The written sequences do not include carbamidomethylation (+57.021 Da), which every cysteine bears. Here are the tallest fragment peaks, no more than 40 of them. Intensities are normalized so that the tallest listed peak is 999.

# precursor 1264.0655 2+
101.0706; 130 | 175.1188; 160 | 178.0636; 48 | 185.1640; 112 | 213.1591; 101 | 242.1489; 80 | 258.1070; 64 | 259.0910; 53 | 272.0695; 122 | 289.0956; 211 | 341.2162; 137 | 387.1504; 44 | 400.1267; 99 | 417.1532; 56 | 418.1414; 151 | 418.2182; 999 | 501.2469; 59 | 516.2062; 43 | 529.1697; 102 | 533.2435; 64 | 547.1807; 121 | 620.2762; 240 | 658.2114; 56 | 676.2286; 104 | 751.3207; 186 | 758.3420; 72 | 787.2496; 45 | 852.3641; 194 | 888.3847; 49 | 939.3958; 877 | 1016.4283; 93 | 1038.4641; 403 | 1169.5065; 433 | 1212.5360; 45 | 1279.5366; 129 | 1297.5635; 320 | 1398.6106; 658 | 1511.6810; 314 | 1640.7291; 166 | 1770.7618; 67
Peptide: VLQCQEEELTQMVSTMSDGWR
Estimated confidence: 99%
Modified residues: only the fixed ones | Chemical formula: C104H167N29O38S3 | Explained intensity: 87% | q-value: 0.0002
Fragment annotation:
* 175.1188 = y1
* 418.2182 = y3
* 533.2435 = y4
* 620.2762 = y5
* 751.3207 = y6
* 852.3641 = y7
* 939.3958 = y8
* 1038.4641 = y9
* 1169.5065 = y10
* 1297.5635 = y11
* 1398.6106 = y12
* 1511.6810 = y13
* 1640.7291 = y14
* 213.1591 = b2
* 341.2162 = b3
* 501.2469 = b4
* 758.3420 = b6
* 1016.4283 = b8
* 1279.5366 = y11-H2O
* 185.1640 = a2
* 242.1489 = int LQ
* 258.1070 = int QE
* 259.0910 = int EE
* 289.0956 = int QC
* 387.1504 = int QEE
* 417.1532 = int QCQ
* 547.1807 = int CQEE
* 101.0706 = imm(Q)

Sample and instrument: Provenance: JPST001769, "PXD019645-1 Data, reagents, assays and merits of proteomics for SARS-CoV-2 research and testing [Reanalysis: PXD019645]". Protease used: trypsin. MS used: Orbitrap Fusion Lumos.